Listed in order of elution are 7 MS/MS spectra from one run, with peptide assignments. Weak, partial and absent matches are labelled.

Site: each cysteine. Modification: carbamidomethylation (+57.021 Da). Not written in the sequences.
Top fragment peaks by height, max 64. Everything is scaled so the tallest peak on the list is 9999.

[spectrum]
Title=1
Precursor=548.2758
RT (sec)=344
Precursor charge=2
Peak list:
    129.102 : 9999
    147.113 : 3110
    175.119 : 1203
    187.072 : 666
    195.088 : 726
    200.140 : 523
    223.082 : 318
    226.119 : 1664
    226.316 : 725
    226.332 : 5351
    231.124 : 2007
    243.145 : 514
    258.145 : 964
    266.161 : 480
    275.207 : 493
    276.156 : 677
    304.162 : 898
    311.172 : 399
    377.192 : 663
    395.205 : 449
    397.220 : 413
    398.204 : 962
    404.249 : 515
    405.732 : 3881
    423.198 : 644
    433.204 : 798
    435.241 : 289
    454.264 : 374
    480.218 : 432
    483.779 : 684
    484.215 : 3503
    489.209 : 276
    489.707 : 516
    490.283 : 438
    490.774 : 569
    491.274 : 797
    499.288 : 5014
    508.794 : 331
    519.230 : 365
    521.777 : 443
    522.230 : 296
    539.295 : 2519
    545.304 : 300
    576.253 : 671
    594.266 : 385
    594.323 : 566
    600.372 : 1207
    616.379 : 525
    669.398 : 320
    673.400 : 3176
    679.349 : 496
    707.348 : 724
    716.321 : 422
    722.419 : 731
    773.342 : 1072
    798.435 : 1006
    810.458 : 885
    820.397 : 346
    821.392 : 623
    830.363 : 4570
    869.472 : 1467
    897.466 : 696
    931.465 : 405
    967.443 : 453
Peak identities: no ion series assigned
Candidate peptides: unknown
Measured neutral mass: 1094.537 Da

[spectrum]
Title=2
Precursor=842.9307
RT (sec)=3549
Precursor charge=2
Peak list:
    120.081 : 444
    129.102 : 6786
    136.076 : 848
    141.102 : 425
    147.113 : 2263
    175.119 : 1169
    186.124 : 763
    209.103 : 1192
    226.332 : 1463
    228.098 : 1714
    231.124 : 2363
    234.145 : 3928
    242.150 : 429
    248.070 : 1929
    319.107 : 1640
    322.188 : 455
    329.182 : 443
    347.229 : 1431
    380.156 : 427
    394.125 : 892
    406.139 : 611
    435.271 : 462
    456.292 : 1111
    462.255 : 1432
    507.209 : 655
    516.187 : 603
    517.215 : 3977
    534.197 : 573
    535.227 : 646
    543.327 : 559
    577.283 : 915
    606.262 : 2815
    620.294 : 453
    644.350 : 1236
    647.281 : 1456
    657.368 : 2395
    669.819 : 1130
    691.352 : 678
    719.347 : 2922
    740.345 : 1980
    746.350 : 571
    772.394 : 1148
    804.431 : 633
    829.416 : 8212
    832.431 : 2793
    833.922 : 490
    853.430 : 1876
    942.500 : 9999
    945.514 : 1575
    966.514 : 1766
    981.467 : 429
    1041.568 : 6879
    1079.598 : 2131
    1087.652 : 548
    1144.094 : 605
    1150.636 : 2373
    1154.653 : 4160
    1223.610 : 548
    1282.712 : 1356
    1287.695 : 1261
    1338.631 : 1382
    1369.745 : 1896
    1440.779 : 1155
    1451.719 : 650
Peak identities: [(129.102, "y1-H2O"), (136.076, "immonium Y"), (147.113, "y1"), (234.145, "y2"), (347.229, "y3"), (462.255, "y4"), (833.922, "prec-H2O(2+)"), (1223.610, "b10"), (1338.631, "b11"), (1451.719, "b12")]
Candidate peptides:
1. GLEWIANIYYDLSK | 0.30
Measured neutral mass: 1683.847 Da

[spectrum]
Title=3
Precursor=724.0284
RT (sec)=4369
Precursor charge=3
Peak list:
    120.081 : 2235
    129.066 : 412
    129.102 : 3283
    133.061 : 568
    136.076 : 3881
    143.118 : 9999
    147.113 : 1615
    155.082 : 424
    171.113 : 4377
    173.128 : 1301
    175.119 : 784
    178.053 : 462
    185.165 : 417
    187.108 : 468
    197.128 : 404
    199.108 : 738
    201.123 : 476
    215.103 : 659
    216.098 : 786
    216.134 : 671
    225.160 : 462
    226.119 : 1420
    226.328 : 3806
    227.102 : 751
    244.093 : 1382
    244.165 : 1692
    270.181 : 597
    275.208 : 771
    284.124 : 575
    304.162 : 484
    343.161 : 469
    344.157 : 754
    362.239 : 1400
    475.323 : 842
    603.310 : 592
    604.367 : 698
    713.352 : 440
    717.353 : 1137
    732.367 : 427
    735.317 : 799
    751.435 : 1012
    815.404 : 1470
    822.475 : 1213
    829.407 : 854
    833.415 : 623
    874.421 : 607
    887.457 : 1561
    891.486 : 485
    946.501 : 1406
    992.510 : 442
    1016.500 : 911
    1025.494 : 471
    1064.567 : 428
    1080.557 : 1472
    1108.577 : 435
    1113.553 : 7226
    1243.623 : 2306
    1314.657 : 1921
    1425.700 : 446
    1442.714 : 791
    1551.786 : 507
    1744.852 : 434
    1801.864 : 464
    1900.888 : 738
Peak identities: no ion series assigned
Candidate peptides: none found
Measured neutral mass: 2169.063 Da

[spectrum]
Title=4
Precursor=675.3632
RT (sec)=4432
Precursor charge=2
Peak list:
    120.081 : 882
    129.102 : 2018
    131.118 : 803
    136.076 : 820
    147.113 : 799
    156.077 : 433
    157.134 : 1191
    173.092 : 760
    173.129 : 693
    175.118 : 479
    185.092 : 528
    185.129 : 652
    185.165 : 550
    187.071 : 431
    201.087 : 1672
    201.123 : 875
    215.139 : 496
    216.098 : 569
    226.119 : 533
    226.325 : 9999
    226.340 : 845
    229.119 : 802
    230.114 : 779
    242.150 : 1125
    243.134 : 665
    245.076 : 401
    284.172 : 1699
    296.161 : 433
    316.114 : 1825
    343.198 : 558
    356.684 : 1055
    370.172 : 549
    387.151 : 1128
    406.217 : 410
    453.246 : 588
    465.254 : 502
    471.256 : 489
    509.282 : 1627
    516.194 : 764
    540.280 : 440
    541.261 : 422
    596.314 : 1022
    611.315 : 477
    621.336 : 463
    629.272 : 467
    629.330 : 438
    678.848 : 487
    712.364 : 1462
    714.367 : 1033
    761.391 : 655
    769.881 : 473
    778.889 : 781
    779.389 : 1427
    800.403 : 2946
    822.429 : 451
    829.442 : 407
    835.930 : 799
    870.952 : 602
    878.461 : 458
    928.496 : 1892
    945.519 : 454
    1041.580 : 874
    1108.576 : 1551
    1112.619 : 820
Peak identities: [(136.076, "immonium Y"), (175.118, "y1"), (242.150, "b2"), (761.391, "y6"), (928.496, "y8-NH3"), (945.519, "y8"), (1108.576, "y9")]
Candidate peptides:
1. LQYAIISEAWR | 0.60
Measured neutral mass: 1348.712 Da
Likely interfering peptide: QTLQSATVEAIEADEAIKGFSPQHK (4+), giving y1 147.113, b2 230.114, y2 284.172, b3 343.198, b4 471.256, y4 509.282, y5 596.314, y7 800.403, b8 829.442, y9 1041.580, y10 1112.619

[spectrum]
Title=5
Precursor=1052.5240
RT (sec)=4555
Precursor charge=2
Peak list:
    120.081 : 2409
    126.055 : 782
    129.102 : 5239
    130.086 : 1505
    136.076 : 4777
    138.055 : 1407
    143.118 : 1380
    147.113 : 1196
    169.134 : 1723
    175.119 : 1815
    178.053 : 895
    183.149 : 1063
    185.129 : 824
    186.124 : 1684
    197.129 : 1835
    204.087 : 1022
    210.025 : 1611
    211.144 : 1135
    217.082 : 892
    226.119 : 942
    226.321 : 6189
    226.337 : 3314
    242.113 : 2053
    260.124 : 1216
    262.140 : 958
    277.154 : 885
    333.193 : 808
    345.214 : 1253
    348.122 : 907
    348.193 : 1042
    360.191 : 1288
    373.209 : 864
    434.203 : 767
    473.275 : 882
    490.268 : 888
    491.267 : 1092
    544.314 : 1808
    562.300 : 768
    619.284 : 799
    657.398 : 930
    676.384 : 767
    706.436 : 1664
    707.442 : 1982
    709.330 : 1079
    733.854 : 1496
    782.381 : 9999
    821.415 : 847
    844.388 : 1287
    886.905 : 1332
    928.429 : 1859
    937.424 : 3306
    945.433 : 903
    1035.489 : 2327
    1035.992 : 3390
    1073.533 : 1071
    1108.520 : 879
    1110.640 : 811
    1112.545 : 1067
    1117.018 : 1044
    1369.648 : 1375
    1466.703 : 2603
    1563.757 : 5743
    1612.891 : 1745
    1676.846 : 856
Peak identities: no ion series assigned
Candidate peptides: unknown
Measured neutral mass: 2103.033 Da

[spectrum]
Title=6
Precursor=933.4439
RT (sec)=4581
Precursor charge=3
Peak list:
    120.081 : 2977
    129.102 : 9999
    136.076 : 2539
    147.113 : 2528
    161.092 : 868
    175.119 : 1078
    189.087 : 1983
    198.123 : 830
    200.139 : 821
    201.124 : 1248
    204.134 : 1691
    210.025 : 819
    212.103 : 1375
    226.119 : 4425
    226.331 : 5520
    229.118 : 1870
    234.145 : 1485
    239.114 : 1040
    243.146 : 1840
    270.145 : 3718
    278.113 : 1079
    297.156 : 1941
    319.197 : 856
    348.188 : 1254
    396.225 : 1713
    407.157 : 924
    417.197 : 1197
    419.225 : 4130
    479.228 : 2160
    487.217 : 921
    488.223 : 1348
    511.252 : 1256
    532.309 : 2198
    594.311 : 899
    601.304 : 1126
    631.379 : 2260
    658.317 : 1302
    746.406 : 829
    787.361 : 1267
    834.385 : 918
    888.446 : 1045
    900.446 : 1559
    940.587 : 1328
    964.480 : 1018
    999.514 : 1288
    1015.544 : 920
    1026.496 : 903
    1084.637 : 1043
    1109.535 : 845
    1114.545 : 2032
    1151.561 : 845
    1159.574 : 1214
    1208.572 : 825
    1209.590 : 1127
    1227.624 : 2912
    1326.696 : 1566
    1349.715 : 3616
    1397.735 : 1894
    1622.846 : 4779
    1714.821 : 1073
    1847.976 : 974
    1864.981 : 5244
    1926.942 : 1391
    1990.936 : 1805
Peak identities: no ion series assigned
Candidate peptides: unknown
Measured neutral mass: 2797.310 Da

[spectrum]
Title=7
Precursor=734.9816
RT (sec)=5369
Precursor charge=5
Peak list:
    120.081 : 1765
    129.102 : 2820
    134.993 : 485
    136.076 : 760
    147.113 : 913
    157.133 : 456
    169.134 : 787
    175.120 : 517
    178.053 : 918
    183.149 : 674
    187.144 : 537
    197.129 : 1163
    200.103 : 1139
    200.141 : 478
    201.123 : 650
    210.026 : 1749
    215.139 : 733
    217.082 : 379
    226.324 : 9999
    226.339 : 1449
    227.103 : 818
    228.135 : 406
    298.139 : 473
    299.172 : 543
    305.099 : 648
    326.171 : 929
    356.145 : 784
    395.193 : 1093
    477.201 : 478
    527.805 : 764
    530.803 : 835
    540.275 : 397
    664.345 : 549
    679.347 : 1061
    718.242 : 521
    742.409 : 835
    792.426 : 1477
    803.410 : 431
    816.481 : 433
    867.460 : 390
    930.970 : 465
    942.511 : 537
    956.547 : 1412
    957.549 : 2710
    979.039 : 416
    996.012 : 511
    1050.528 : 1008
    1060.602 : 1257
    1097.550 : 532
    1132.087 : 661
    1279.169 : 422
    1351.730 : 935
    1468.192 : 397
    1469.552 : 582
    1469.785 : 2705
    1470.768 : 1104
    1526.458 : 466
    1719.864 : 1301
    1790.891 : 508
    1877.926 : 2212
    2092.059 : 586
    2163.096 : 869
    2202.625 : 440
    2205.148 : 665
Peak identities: no ion series assigned
Candidate peptides: not identified
Measured neutral mass: 3669.872 Da

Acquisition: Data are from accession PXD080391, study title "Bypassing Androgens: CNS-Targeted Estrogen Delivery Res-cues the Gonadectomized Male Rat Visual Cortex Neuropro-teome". Sample origin: Rattus norvegicus. Sample conditions: strain: Brown Norway; material: visual cortex. The proteins underwent trypsin digestion. Data acquired on Orbitrap Exploris 480.